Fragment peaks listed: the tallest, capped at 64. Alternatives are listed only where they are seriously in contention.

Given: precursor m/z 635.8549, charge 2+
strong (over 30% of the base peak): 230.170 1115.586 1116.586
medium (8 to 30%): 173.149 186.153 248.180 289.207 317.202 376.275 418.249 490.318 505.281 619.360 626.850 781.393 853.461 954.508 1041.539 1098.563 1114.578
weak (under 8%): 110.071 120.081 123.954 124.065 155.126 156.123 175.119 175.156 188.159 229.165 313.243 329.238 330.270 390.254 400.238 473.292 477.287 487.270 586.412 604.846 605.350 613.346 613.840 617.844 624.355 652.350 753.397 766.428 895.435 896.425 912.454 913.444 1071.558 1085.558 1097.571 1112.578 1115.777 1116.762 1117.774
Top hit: [TMT6plex]-STSFENK[TMT6plex] 99%
PTMs: a TMT 6/10/11-plex tag on the N-terminus and a TMT 6/10/11-plex tag on K7 | Elemental formula: C50[13C]8H93N11[15N]2O18 | Theoretical neutral mass: 1269.6971 Da | Mass error: -1.4 ppm | Bonds covered: 6 of 6 | Order taken from the database: none
Annotation: 120.08 = immonium F | 230.17 = whole tag | 289.21 = a1 | 317.20 = b1 | 376.28 = y1 | 390.25 = a2 | 400.24 = b2-H2O | 418.25 = b2 | 473.29 = y2-NH3 | 477.29 = a3 | 487.27 = b3-H2O | 490.32 = y2 | 505.28 = b3 | 619.36 = y3 | 624.36 = a4 | 626.85 = prec-H2O++ | 652.35 = b4 | 753.40 = a5 | 766.43 = y4 | 781.39 = b5 | 853.46 = y5 | 895.44 = b6 | 954.51 = y6

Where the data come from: The proteins underwent trypsin digestion. The mass spectrometer used was Q Exactive, with HCD as the fragmentation method.